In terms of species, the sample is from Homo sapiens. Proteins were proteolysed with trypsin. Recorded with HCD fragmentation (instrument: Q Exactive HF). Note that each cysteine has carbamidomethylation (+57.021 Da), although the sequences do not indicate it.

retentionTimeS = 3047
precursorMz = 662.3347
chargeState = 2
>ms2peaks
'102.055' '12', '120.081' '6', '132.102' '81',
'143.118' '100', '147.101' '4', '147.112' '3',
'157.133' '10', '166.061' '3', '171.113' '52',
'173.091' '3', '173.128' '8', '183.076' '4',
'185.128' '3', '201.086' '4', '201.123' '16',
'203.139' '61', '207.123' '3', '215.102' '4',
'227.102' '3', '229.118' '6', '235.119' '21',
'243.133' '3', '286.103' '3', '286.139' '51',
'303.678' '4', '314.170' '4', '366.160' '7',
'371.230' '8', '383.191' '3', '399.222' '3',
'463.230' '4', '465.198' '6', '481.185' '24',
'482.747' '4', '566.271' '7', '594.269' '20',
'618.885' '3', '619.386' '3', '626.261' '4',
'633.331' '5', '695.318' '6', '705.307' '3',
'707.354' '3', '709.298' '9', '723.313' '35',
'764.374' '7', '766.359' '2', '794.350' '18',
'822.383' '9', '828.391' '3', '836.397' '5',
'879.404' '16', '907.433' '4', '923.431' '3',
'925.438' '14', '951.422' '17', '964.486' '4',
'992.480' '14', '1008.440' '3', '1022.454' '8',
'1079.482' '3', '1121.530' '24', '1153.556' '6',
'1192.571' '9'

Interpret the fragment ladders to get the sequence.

The neutral mass calculated from the precursor m/z 662.3347 and charge 2+ is 1322.655 Da.

y ladder from the C-terminus, baseline water + proton = 19.018:
y1 132.102: +113.084 = L/I
y2 203.139: +71.037 = A
y? 828.391: +625.252 = a gap (residues unknown)
y? 925.438: +97.047 = P
y? 1153.556: +228.118 = maybe D + L/I, or E + V; order not shown
From the last y ion up to MH+: 170.11 = maybe A + V, or G + L/I; order not shown

b ions read from the N-terminal end; the starting point is a proton (1.007):
b2 171.113: +170.106 = maybe A + V, or G + L/I; order not shown
b3 286.139: +115.026 = D
b4 399.222: +113.083 = L/I
b6 633.331: +234.109 = maybe A + Y, or F + S, or H + P; order not shown
b7 764.374: +131.043 = M
b8 879.404: +115.030 = D
b9 992.480: +113.076 = L/I
b10 1121.530: +129.050 = E
b11 1192.571: +71.041 = A
Last b ion to MH+ minus water: 113.08 = L/I

Given the precursor mass, the b ion at 633.331 and the y ion at 828.391 break bonds that are 137.05 apart: H

That gives {170.106}DLPHMDLEAL; these steps do not settle the rest. Mass does not tell L from I, so L stands for either.

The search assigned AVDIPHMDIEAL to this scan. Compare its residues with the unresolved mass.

AV accounts for the 170.106 gap (calc. 170.106).
Its calculated mass is 1322.654 Da, and the precursor gives 1322.655.

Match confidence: 99%
Annotated peaks:
- 132.102: y1
- 203.139: y2
- 828.391: y7
- 925.438: y8
- 463.230: y8++
- 1153.556: y10
- 171.113: b2
- 286.139: b3
- 399.222: b4
- 633.331: b6
- 764.374: b7
- 879.404: b8
- 992.480: b9
- 1121.530: b10
- 1192.571: b11
- 185.128: y2-H2O
- 314.170: y3-H2O
- 907.433: y8-H2O
- 143.118: a2
- 371.230: a4
- 964.486: a9
- 173.091: internal EA-CO
- 183.076: internal EA-H2O
- 201.086: internal EA
- 201.123: internal DI-CO
- 207.123: internal PH-CO
- 215.102: internal VD
- 229.118: internal DI
- 235.119: internal PH
- 243.133: internal IE
- 366.160: internal PHM
- 481.185: internal PHMD
- 594.269: internal PHMDI
- 723.313: internal PHMDIE
- 102.055: E immonium